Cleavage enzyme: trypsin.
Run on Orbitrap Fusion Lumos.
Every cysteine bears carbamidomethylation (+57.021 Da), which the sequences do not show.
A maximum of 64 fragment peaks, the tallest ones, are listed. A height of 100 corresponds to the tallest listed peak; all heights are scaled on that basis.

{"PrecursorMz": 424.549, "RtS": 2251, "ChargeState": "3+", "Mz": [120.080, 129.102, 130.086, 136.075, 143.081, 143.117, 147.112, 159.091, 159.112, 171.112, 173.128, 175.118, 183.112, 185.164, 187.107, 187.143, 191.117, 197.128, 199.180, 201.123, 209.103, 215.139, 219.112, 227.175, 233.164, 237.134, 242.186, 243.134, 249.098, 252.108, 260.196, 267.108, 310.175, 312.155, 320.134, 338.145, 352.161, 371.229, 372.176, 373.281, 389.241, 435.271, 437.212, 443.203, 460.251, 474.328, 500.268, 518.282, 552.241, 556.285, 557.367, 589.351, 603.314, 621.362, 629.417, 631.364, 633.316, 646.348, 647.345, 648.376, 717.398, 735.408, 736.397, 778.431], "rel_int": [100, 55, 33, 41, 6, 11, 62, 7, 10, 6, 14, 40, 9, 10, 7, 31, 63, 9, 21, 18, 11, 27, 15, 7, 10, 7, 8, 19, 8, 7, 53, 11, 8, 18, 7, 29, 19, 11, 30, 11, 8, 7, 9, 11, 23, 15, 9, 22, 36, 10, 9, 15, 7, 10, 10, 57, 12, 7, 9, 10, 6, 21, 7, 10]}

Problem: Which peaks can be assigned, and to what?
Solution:
y1-H2O	129.10
y1-NH3	130.09
y1	147.11
y3 2+	187.14
b4 2+	219.11
y2-H2O	242.19
y2	260.20
b3-H2O	320.13
b3	338.15
HVD internal	352.16
y3	373.28
b4	437.21
y4	474.33
b5	552.24
y5	589.35

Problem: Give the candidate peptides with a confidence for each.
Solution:
#1 AEHVDMDTLLK: confident

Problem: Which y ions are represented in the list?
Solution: y1, y2, y3, y4 and y5.